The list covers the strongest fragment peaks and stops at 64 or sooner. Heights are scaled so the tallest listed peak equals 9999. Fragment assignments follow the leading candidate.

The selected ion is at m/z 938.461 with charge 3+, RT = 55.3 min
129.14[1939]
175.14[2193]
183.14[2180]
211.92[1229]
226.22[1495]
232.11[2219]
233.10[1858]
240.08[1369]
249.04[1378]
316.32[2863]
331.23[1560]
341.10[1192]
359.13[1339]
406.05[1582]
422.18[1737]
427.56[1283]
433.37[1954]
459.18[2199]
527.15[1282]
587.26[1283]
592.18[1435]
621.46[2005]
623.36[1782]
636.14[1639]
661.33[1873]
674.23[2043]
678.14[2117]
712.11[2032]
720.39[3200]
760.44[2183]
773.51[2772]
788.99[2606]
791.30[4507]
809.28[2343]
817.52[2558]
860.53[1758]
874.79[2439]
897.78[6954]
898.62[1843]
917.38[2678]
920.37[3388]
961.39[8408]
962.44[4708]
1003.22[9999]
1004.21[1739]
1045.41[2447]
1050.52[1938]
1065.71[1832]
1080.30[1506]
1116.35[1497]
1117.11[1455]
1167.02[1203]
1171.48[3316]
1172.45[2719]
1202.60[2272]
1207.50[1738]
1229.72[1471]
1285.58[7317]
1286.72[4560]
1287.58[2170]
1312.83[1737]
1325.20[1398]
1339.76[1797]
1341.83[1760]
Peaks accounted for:
175.14	y1
232.11	y2
331.23	y3
459.18	y4
961.39	y9
1171.48	y11
1285.58	y13
897.78	y18++
1003.22	y21++
809.28	b8
359.13	b4-H2O
791.30	b8-H2O or y16-H2O++
962.44	y9 13C
1172.45	y11 13C
1286.72	y13 13C
Call: STSTPYTAPGGPPTNVGGPITANSEQVGR, probable
Matched intensity: 41%
Bonds covered: 9 of 28
Neutral mass: 2812.361 Da

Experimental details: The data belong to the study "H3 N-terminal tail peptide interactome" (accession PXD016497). Sample from Xenopus laevis. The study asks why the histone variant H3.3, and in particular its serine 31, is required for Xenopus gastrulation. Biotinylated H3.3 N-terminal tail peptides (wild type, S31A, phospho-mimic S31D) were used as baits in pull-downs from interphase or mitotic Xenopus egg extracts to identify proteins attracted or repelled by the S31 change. Experimental condition: material: egg extract; extract: biotinylated H3.3 N-terminal tail peptide pull-down, streptavidin beads. Cleavage enzyme: trypsin. MS2 spectra: HCD, acquired on Orbitrap Fusion. Expect fragment mass errors of up to 0.5 m/z.